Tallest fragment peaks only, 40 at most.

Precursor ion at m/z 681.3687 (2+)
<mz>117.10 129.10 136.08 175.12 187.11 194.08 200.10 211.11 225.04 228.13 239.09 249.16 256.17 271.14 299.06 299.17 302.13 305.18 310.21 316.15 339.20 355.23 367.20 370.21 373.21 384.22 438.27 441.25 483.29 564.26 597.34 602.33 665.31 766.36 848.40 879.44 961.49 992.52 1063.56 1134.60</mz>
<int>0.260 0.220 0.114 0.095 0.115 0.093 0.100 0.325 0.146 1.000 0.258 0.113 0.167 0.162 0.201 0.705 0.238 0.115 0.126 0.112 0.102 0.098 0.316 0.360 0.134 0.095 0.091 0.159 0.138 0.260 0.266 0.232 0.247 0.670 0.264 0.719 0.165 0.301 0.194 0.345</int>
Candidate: VQAAILTTGSDSAK (very high)
Modified residues: none | Precursor mass error: +2.2 ppm | Share of listed intensity explained: 64% | Observed mass: 1360.723 Da | Residues whose order the peaks leave open: V1-Q2, G9-D11, S12-K14
What each peak is:
y_3: 305.18
y_6: 564.26
y_7: 665.31
y_8: 766.36
y_9: 879.44
y_10: 992.52
y_11: 1063.56
y_12: 1134.60
b_2: 228.13
b_3: 299.17
b_4: 370.21
b_5: 483.29
y_1-H2O: 129.10
b_2-NH3: 211.11
internal QA: 200.10
internal AAI: 256.17
internal QAA: 271.14
internal LTTG: 373.21
internal QAAI: 384.22

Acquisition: Recorded for this sample: organism: Aurantiochytrium limacinum; strain: ATCC MYA-1381. Proteolysis was carried out with trypsin. Run on Orbitrap Fusion Lumos, fragmented with HCD.